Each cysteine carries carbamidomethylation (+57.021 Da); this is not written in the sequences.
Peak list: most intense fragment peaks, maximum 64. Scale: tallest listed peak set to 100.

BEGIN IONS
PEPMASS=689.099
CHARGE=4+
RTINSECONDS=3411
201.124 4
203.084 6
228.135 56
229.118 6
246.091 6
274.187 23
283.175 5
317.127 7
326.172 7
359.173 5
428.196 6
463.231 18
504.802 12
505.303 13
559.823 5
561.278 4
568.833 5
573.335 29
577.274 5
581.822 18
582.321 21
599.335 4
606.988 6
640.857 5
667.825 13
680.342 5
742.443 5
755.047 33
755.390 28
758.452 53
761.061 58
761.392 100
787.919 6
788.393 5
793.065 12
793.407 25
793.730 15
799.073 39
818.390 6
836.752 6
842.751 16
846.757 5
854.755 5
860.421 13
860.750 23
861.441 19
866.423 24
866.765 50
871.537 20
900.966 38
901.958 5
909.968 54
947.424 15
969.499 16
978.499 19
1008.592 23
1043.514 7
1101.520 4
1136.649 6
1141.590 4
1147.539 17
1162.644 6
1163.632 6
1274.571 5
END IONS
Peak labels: 573.335: y5, 758.452: y7, 871.537: y8, 1008.592: y9, 504.802: y9++, 1136.649: y10, 568.833: y10++, 787.919: y15++, 861.441: y16++, 909.968: y17++, 606.988: y17+++, 978.499: y18++, 761.061: y21+++, 799.073: y22+++, 842.751: y23+++, 866.423: y24+++, 228.135: b3, 359.173: b4, 860.421: b25+++, 559.823: y10-H2O++, 900.966: y17-H2O++, 969.499: y18-H2O++, 201.124: int. VE-CO, 203.084: int. AM, 229.118: int. VE, 246.091: int. MN, 283.175: int. GKP, 317.127: int. AMN, 326.172: int. PVE, 463.231: int. PVEH, 505.303: y9++ isotope, 761.392: y21+++ isotope, 860.750: b25+++ isotope, 866.765: y24+++ isotope
Leading candidate: GVAMNPVEHPFGGGNH[Oxidation]QHIGKPSTIR 98%
Chemical formula: C119H185N39O35S | Intensity explained: 71% | Bond coverage: 14 of 25 | Protein match: Large ribosomal subunit protein uL2 (Rpl8, P62918) | Taxon: Mus musculus | Observed mass: 2752.367 Da | Order not shown by the fragments: G1-V2, P6-E8, G12-H16, G20-K21, P22-I25

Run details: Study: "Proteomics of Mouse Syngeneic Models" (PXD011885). The sample is from Mus musculus. Recorded for this sample: strain: CT26; tumor type: colorectal cancer; extract: membrane-enriched fraction. Digestion was done with trypsin. Tandem mass spectra were obtained on Q Exactive by means of HCD fragmentation.